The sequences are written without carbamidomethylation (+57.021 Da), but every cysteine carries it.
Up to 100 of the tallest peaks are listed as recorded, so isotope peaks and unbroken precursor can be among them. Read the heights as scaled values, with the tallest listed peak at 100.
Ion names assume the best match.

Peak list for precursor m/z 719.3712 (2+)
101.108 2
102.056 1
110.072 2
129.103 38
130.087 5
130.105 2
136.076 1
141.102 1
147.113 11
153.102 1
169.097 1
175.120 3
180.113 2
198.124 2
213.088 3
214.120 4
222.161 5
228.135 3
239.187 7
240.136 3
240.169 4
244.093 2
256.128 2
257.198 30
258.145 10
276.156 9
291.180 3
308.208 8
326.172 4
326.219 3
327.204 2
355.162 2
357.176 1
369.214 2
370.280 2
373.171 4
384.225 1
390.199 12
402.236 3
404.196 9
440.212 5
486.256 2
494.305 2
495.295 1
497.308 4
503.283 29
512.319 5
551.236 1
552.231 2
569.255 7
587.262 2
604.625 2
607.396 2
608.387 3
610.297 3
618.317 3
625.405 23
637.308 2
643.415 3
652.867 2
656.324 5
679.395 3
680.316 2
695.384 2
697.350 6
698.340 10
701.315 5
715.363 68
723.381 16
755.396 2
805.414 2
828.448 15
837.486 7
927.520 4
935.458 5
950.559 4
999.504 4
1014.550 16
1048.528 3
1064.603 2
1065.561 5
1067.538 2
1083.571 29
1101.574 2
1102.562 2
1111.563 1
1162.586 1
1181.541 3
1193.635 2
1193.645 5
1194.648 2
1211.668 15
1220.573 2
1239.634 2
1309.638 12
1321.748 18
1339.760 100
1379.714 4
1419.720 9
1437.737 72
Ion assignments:
- a1, 101.108
- immonium E, 102.056
- y1-H2O, 129.103
- y1-NH3, 130.087
- y1-H2O isotope, 130.105
- y1, 147.113
- internal PD, 213.088
- internal LN, 228.135
- b2-H2O, 239.187
- b2-NH3, 240.169
- internal NE, 244.093
- b2, 257.198
- y2-H2O, 258.145
- y2, 276.156
- internal IPD, 326.172
- b3-H3PO4, 326.219
- internal LNE, 357.176
- y3-NH3, 373.171
- y3, 390.199
- internal PDLN, 440.212
- y4-NH3, 486.256
- y4, 503.283
- b5-H3PO4, 512.319
- internal PDLNE, 569.255
- b5, 610.297
- b6-H3PO4, 625.405
- b11-H2O^2, 637.308
- a6, 695.384
- y6-H2O, 697.350
- y6-NH3, 698.340
- y6, 715.363
- b6, 723.381
- y7, 828.448
- b8-H3PO4, 837.486
- y8, 927.520
- b8, 935.458
- y9, 1014.550
- b10-H3PO4, 1064.603
- y10-H3PO4, 1083.571
- b10, 1162.586
- y10, 1181.541
- b11-H3PO4, 1193.645
- b11-H3PO4 isotope, 1194.648
- y11-H3PO4, 1211.668
- y11, 1309.638
- precursor, 1437.737
Peptide: KKS[Phospho]SVIPDLNEK (very likely, 95%)
Formula: C59H105N16O23P | Calculated monoisotopic mass: 1436.7276 Da | Mass error: +0.2 ppm | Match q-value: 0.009 | Species: Sordaria macrospora | Neutral mass: 1436.728 Da | Stretches of unproven order: P7-D8

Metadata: Source species: Sordaria macrospora. Sample conditions: material: mycelium; medium: Sordaria Westergaard's medium with 50 nM biotin and 40 mg/L arginine; time: 4 days growth; treatment: biotin boost 10 µM, 30 min; extract: biotin affinity purification (Strep-Tactin). The peptides result from digestion with trypsin. Spectra from Q Exactive HF. Charge deconvolution was applied to those fragments whose charge was readable.